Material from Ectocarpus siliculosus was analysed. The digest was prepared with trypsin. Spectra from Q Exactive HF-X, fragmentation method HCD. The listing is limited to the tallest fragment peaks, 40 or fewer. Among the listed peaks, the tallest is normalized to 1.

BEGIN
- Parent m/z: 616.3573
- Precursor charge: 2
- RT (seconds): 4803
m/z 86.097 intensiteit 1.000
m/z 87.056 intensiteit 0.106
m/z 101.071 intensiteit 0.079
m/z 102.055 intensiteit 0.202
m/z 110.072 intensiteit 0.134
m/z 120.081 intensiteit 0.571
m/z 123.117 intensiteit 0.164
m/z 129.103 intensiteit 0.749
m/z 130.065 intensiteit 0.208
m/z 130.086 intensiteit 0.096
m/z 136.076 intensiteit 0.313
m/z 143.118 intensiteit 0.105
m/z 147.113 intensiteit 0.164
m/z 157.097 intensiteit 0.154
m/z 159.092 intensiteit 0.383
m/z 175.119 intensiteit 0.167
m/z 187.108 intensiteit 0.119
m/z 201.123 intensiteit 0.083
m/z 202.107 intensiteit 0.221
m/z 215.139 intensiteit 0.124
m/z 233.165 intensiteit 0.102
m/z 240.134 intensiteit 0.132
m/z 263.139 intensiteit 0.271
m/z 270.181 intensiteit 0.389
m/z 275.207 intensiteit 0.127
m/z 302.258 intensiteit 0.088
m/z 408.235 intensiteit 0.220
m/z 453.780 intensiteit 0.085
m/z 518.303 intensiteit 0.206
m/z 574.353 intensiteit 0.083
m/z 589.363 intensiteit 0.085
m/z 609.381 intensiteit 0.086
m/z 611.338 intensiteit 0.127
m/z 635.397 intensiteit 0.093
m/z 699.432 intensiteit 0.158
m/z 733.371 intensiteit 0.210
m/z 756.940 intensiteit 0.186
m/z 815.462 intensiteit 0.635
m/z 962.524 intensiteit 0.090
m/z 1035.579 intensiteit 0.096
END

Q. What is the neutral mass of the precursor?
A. With 1.00728 as the proton mass, (m/z − 1.00728) × 2 = 1230.700 Da.

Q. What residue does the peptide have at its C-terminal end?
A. The residue is arginine (R).

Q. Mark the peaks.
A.
175.12,y1 +R
589.36,y5
815.46,y7 +PE
408.24,y7(2+)
962.52,y8 +F
157.10,b2 +GV
270.18,b3 +L
129.10,a2
215.14,internal LT
86.10,Imm-L/I
102.06,Imm-E
120.08,Imm-F

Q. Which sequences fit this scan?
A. GVLFPELLTSR
Estimated confidence: 98%

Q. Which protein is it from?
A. fructose-bisphosphate aldolase (FBA1, D7FPZ7), residues 145 to 155.

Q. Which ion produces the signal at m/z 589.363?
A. Ion y5 is the peak at m/z 589.363: the last 5 residues (LLTSR), charge 1+.